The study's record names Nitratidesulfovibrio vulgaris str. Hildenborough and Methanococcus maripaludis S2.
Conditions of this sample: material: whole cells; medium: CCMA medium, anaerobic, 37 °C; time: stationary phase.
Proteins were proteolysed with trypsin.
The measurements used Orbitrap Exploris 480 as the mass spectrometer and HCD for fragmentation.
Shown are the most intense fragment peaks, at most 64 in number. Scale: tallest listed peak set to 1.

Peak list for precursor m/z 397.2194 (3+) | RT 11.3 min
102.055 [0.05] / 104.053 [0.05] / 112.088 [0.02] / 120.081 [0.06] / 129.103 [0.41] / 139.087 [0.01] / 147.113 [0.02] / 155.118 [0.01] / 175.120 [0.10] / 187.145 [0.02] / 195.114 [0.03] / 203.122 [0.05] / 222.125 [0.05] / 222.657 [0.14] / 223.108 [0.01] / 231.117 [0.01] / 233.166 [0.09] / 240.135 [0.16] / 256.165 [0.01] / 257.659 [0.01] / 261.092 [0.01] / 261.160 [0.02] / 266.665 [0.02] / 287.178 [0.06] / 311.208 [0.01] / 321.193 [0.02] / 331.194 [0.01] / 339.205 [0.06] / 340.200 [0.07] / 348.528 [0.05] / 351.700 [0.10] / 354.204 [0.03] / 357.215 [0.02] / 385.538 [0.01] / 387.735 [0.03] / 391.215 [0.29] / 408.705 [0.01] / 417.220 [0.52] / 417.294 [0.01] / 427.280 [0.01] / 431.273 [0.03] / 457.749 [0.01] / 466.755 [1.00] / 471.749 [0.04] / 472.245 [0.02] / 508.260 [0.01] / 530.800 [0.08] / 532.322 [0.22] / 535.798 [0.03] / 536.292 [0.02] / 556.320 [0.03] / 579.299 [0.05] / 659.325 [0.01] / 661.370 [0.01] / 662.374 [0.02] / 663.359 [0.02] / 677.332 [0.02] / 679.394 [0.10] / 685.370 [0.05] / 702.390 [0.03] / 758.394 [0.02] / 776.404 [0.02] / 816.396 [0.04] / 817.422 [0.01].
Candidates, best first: {"EKVMEELRR": "99%"}
Elemental formula: C49H88N16O16S | Calculated mass: 1188.6285 Da | Precursor mass error: +6.6 ppm | Cleavages seen: 7 of 8 | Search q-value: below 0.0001 | Species: Nitratidesulfovibrio vulgaris | Observed mass: 1188.636 Da | Order not fixed by the main ion series: L7-R8
Fragment assignments: a1 102.06 | imm(M) 104.05 | imm(R-NH3) 112.09 | y1 175.12 | int VM-CO 203.12 | y3 2+ 222.66 | int VM 231.12 | b2-H2O 240.14 | int ME 261.09 | y4 2+ 287.18 | b3-H2O 339.21 | y5 2+ 351.70 | y8 3+ 354.20 | b3 357.22 | prec-H2O 3+ 391.22 | y6-NH3 2+ 408.71 | y6 2+ 417.22 | y3-NH3 427.28 | y7-H2O 2+ 457.75 | y7 2+ 466.76 | y8 2+ 530.80 | y4-NH3 556.32 | y5-NH3 685.37 | y5 702.39